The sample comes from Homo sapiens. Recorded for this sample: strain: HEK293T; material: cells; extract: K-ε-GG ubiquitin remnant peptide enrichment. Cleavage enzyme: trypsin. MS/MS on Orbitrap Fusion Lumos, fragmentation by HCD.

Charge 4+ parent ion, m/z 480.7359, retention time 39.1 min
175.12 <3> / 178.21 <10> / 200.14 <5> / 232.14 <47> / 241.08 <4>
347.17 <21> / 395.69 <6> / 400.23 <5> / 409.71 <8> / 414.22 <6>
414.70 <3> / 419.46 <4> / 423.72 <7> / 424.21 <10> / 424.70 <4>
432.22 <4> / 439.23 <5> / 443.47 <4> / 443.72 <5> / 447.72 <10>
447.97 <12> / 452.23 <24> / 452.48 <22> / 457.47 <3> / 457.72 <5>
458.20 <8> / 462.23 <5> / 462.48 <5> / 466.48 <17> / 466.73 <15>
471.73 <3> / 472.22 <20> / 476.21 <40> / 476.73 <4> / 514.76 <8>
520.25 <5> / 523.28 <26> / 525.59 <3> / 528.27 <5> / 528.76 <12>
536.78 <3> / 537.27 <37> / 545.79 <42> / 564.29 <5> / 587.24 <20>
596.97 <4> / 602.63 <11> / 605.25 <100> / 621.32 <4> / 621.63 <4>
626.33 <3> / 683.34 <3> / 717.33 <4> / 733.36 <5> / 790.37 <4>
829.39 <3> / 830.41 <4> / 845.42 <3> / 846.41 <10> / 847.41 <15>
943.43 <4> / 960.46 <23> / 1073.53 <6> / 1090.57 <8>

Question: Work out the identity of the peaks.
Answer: 605.25 [y5] | 232.14 [y2] | 476.21 [y4] | 537.27 [b9 2+] | 960.46 [b8] | 347.17 [y3] | 472.22 [b8-NH3 2+] | 587.24 [y5-H2O] | 847.41 [y6] | 528.76 [b9-NH3 2+] | 846.41 [b7] | 424.21 [y6 2+] | 458.20 [y4-H2O] | 423.72 [b7 2+] | 1073.53 [b9] | 439.23 [b10 3+] | 528.27 [b9-H2O 2+] | 400.23 [b3] | 943.43 [b8-NH3] | 626.33 [b5] | 471.73 [b8-H2O 2+] | 683.34 [b6] | 414.70 [b7-H2O 2+] | 175.12 [y1] | 829.39 [b7-NH3]

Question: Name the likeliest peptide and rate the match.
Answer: DKRPEGYNLK[GG]EEDGR (99%)

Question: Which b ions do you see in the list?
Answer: b3, b5, b6, b7, b8, b9 and b10.

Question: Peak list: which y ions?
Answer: y1, y2, y3, y4, y5 and y6.